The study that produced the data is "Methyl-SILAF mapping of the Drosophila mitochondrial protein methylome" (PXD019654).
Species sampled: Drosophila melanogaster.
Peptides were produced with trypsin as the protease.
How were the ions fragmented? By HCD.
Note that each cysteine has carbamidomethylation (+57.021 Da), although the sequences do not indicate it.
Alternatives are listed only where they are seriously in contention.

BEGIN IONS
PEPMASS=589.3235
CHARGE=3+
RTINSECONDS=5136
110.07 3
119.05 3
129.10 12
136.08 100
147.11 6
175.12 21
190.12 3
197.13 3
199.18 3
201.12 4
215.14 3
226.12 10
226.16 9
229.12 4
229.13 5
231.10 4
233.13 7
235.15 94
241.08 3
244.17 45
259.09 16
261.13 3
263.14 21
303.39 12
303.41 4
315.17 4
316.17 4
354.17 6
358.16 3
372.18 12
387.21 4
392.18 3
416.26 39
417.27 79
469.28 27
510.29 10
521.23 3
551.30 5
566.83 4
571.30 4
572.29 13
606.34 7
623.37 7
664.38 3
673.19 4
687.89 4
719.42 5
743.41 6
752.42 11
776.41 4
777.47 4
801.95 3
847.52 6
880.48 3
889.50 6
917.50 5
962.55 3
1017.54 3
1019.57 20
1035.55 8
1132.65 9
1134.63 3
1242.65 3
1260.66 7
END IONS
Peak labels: 136.08 imm(Y), 235.15 y4++, 244.17 y2, 469.28 y4, 263.14 b2, 1019.57 y9, 259.09 int. EE, 372.18 int. EEL, 129.10 y1-H2O, 752.42 y13++, 510.29 y9++, 226.12 int. PQ, 1132.65 y10, 226.16 y2-H2O, 623.37 y11++, 606.34 y5, 847.52 y7, 354.17 int. EEL-H2O, 743.41 y13-H2O++, 147.11 y1, 719.42 y6, 566.83 y10++, 687.89 y12++, 231.10 int. EE-CO, 201.12 int. VE-CO, 229.12 int. VE, 801.95 y14++, 358.16 int. VEE, 392.18 b3, 110.07 imm(H), 962.55 y8, 241.08 int. EE-H2O, 521.23 b4
Ranking: {"YVEELLGDKLHPQPK": 0.99}
Chemical formula: C81H128N20O24
Calculated mass: 1764.9410 Da
Mass error: +4.3 ppm
Share of listed intensity explained: 64%
Backbone bonds with an ion: 13 of 14
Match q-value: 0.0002
Neutral mass: 1764.949 Da